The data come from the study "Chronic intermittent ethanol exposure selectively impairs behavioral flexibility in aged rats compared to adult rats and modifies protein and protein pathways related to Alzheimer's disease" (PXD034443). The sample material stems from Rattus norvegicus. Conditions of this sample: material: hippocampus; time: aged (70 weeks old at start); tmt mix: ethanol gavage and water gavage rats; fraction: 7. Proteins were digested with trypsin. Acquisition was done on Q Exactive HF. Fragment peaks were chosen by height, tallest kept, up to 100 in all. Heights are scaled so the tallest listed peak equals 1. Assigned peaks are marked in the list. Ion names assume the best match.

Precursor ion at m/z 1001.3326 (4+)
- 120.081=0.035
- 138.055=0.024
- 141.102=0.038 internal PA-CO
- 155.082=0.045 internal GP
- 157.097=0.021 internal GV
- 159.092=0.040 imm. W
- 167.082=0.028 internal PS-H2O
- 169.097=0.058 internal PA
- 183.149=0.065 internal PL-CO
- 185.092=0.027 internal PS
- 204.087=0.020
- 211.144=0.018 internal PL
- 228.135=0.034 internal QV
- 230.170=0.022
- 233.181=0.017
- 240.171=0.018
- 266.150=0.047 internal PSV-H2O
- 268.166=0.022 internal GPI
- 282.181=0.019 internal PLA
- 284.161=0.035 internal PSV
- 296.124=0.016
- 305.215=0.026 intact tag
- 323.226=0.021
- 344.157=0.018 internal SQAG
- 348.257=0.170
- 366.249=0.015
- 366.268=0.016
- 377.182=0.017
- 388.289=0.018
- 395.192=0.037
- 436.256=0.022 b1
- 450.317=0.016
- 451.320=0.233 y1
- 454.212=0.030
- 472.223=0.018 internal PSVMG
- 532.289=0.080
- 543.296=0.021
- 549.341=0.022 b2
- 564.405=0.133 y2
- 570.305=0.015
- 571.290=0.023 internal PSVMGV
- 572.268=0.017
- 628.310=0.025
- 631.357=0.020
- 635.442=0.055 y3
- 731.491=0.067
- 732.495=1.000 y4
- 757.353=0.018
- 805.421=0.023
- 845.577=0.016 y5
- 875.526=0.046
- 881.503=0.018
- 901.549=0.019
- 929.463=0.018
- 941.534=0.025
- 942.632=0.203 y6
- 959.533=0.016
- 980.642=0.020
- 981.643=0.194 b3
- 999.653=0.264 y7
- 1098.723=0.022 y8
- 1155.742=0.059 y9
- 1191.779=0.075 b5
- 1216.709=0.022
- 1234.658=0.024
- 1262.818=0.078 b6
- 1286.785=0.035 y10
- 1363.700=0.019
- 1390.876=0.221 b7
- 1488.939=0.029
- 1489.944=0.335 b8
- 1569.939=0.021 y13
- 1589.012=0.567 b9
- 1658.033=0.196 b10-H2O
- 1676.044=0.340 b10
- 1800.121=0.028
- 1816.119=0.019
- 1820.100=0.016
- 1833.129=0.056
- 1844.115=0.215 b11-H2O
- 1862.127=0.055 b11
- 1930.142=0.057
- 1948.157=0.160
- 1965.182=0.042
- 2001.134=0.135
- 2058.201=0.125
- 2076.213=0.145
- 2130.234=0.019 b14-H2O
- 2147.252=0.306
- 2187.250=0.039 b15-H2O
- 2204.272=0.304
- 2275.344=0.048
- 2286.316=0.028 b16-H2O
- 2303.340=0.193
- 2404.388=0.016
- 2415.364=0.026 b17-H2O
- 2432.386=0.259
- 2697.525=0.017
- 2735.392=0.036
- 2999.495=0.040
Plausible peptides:
#1 [TMTpro]-MLK[TMTpro]PLAQVVSWSQAGVEPSVMGVGPIPAIK[TMTpro]	99%
Modifications: a TMTpro tag on the N-terminus, a TMTpro tag on K3 and a TMTpro tag on K30
Precursor mass error: -0.5 ppm
Cleavages seen: 21 of 29
Measured neutral mass: 4001.301 Da